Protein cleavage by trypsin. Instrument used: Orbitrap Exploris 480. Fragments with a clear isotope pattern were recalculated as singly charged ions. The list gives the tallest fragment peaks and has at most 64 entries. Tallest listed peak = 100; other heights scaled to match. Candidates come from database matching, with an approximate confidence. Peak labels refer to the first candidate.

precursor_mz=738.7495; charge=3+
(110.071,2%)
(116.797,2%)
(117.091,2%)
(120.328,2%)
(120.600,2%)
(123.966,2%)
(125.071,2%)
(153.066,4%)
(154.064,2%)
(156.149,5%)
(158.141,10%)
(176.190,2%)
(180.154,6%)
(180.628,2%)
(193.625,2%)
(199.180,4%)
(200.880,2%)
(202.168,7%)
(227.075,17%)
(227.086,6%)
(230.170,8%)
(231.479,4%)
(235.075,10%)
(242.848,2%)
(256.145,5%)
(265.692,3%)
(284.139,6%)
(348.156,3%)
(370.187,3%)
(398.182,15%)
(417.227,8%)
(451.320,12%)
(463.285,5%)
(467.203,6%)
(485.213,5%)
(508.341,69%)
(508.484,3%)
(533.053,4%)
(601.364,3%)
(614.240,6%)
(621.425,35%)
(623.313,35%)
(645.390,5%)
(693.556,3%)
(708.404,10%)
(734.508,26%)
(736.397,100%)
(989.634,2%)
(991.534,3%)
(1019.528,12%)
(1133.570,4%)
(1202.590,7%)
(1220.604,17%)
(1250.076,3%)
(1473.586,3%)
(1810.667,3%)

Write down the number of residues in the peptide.
Residues: 14.

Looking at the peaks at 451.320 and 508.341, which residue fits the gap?
The spacing comes out at 57.021. That corresponds to glycine (G), residue mass 57.021.

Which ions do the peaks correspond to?
451.320 is y1 | 508.341 is y2 | 621.425 is y3 | 734.508 is y4 | 463.285 is b2 | 623.313 is b3 | 736.397 is b4 | 1019.528 is b6 | 1133.570 is b7 | 1220.604 is b8 | 1202.590 is b8-H2O | 708.404 is a4 | 991.534 is a6 | 235.075 is int(SM[Oxidation]) | 256.145 is int(PW-CO) | 284.139 is int(PW) | 348.156 is int(SM[Oxidation]I) | 398.182 is int(PWN) | 485.213 is int(PWNS)

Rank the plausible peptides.
[TMTpro]-ASC[Carbamidomethyl]LPWNSM[Oxidation]ILIGK[TMTpro], probability 0.99

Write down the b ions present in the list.
b2, b3, b4, b6, b7 and b8.